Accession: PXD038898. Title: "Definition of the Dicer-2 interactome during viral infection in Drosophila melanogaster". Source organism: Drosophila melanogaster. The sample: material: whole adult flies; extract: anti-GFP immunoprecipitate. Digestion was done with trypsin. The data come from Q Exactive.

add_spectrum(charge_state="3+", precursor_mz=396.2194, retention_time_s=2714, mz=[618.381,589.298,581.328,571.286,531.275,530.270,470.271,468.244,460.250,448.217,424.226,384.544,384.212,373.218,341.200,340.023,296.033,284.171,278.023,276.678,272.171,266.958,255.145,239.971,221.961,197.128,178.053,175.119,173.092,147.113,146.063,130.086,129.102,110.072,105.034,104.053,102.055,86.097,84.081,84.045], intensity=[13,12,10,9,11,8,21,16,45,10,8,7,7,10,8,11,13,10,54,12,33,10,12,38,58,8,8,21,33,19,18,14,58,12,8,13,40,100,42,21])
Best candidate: QIKDLESTPR (confident, 99%)
PTMs: none | Elemental formula: C50H87N15O18 | Precursor mass error: +0.9 ppm | Intensity explained: 43% | Bonds covered: 5 of 9 | Residues the ladder does not order: Q1-L5
Annotated peaks: y1 175.119, y2 272.171, y3 373.218, y4 460.250, y5 589.298, y2-NH3 255.145, y5-H2O 571.286, b4-NH3 468.244, b5-NH3 581.328, imm E-H2O 84.045, imm K-NH3 84.081, imm L/I 86.097, imm E 102.055